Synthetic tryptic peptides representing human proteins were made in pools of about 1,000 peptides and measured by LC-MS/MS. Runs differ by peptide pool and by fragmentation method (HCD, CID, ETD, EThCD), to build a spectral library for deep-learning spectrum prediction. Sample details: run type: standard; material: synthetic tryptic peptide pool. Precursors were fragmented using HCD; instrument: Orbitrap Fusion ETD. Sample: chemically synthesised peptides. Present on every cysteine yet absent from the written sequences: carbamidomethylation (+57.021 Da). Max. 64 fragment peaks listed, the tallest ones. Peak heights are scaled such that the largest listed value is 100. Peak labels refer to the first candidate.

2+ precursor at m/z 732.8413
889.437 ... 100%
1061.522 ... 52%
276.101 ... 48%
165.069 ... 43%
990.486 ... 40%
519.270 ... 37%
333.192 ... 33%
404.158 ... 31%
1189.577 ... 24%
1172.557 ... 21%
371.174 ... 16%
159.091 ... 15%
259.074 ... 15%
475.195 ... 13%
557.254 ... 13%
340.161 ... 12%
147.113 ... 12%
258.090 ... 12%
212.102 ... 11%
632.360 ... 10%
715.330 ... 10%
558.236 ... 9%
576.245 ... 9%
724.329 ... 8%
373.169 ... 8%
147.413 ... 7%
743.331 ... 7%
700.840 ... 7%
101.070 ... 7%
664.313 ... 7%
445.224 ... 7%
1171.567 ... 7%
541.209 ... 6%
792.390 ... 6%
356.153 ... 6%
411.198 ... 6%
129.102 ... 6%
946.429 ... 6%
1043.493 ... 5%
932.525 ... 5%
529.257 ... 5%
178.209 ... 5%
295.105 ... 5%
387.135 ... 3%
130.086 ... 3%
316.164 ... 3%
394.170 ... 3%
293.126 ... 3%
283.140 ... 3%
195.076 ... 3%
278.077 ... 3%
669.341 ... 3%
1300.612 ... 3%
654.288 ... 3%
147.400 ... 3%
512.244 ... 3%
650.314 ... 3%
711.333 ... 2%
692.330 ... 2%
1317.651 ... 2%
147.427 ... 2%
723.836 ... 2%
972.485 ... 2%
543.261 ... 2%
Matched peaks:
mz,ion
147.113,y1 +K
333.192,y2 +W
519.270,y3 +W
632.360,y4 +I
792.390,y5 +C
889.437,y6 +P
445.224,y6^2+
990.486,y7 +T
1061.522,y8 +A
1189.577,y9 +Q
1317.651,y10 +Q
276.101,b2 +M[Oxidation]Q
404.158,b3 +Q
475.195,b4 +A
576.245,b5 +T
129.102,y1-H2O
130.086,y1-NH3
316.164,y2-NH3
972.485,y7-H2O
1171.567,y9-H2O
1172.557,y9-NH3
650.314,y10-H2O^2+
212.102,b2-CH4SO
258.090,b2-H2O
259.074,b2-NH3
340.161,b3-CH4SO
387.135,b3-NH3
411.198,b4-CH4SO
512.244,b5-CH4SO
558.236,b5-H2O
700.840,precursor-CH4SO^2+
723.836,precursor-H2O^2+
724.329,precursor-NH3^2+
371.174,int. PCI
373.169,int. WW
557.254,int. PCIW
743.331,int. PCIWW
101.070,imm. Q
159.091,imm. W
Sequence: M[Oxidation]QQATPCIWWK
Confidence: 99%
PTMs: oxidation on M1
Chemical formula: C66H97N17O17S2
Theoretical neutral mass: 1463.6690 Da
Error: -0.6 ppm
Matched intensity: 81%
Bonds covered: 10 of 10
Stretches of unproven order: none